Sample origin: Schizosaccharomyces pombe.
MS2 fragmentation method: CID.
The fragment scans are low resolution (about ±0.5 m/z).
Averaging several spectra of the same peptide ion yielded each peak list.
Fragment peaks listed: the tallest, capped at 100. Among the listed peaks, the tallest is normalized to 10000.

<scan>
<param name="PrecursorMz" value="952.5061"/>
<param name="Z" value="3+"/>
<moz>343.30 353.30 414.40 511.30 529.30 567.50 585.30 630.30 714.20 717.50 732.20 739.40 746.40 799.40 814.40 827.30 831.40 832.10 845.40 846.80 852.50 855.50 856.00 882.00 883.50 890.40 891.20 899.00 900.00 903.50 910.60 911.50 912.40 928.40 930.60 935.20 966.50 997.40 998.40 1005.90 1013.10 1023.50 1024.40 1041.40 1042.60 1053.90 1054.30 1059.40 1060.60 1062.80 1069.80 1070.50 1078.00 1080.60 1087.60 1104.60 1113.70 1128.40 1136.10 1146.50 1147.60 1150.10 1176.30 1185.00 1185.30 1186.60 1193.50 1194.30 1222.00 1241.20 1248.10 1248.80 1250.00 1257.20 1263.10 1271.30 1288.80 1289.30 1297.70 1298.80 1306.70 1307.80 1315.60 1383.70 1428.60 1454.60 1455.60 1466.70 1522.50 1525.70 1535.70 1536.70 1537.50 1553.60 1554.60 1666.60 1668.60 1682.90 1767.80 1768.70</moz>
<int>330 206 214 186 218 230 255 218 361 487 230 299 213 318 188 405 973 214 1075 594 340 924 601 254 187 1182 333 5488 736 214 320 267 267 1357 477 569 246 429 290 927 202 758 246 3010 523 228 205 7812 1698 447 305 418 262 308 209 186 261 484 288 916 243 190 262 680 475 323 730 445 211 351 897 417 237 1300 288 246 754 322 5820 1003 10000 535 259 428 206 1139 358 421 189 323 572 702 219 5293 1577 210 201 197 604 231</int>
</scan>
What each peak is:
y3 +VPK	343.30
y5 +DA	529.30
y6 +T	630.30
y7 +S	717.50
y8 +N	831.40
y11 +QLN	1186.60
y12 +E	1315.60
y13 +L	1428.60
y16++ +PAL	855.50
y17++ +S	899.00
y19++ +TI	1005.90
y21++ +FL	1136.10
b6	585.30
b7 +F	732.20
b8 +L	845.40
b10 +TI	1059.40
b11 +S	1146.50
b19++	1013.10
b21++ +NS	1113.70
b24++ +TDA	1257.20
b25++ +V	1306.70
b24-H2O++	1248.10
b25-H2O++	1297.70
b9-H2O or y9-NH3	928.40
b10-H2O or y10-NH3	1041.40
b10 M+1	1060.60
b11 M+1	1147.60
Possible sequences:
1. ELAGVDFLTISPALLEQLNNSTDAVPK (confidence 99%)
Explained intensity: 57%
Bonds covered: 14 of 26
Protein: Transaldolase (tal1, O42700)